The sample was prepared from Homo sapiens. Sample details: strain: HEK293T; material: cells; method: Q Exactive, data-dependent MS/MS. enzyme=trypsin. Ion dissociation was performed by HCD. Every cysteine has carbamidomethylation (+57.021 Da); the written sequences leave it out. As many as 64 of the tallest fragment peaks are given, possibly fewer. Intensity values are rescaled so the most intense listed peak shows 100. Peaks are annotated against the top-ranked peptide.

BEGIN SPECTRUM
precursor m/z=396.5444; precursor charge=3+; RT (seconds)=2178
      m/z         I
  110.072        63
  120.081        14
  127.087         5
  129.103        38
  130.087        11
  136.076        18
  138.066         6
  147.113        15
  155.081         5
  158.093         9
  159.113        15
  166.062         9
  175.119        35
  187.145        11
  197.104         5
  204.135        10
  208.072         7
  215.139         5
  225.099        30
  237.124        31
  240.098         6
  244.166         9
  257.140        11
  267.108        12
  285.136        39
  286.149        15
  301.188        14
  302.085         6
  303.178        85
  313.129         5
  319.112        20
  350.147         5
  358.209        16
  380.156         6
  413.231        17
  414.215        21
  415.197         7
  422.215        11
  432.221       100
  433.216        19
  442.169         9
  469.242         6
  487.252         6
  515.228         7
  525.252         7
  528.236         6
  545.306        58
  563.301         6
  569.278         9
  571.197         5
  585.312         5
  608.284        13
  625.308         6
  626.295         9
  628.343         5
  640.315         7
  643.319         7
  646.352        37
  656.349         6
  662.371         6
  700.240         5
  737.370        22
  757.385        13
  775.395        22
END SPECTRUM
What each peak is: y3 432.221, y2 303.178, H immonium 110.072, y4 545.306, FH internal 285.136, y5 646.352, y1 175.119, y6 775.395, b3 413.231, y2-NH3 286.149, F immonium 120.081, y6-H2O 757.385, HE internal 267.108, FH-CO internal 257.140, TL-CO internal 187.145, b5-NH3 626.295, y1-NH3 158.093, y3-NH3 415.197, b5 643.319, b4-NH3 525.252, FHET internal 515.228, b5-H2O 625.308, y5-H2O 628.343, TL internal 215.139
Sequence: KFHETLEQR
Confidence: very strong, 99%
PTMs: none; Monoisotopic mass: 1186.6095 Da; Precursor error: +1.6 ppm; Explained intensity: 57%; Cleavages seen: 6 of 8